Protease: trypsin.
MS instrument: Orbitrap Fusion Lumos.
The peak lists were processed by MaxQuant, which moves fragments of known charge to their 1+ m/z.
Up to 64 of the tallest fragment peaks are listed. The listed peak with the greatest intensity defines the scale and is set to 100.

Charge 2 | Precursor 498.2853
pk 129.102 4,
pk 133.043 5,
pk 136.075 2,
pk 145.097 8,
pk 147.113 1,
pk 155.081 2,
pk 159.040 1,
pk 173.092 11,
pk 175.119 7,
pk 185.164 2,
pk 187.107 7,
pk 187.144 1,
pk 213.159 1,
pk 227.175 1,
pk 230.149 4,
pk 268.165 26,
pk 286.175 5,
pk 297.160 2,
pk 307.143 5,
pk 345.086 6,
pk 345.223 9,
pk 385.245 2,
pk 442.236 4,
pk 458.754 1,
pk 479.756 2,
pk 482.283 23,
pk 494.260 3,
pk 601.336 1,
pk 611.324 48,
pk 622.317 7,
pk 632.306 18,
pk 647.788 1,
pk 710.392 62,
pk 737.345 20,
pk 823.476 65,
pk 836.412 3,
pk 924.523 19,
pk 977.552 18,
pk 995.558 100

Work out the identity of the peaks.
175.119 is y1 +R, 345.223 is y3 +GI, 482.283 is y4 +H, 611.324 is y5 +E, 710.392 is y6 +V, 823.476 is y7 +L, 924.523 is y8 +T, 173.092 is b2 +AT, 286.175 is b3 +L, 385.245 is b4 +V, 297.160 is y5-H2O 2+, 155.081 is b2-H2O, 268.165 is b3-H2O, 145.097 is a2, 995.558 is prec, 185.164 is int. LV-CO, 213.159 is int. LV

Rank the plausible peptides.
ATLVEHGIR, 99%

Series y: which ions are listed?
y1, y3, y4, y5, y6, y7 and y8.

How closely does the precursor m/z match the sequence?
Computed m/z 498.2853, giving +0.1 ppm error.

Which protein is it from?
Acetyl-CoA carboxylase 1 (Acaca, Q5SWU9), residues 1316 to 1324.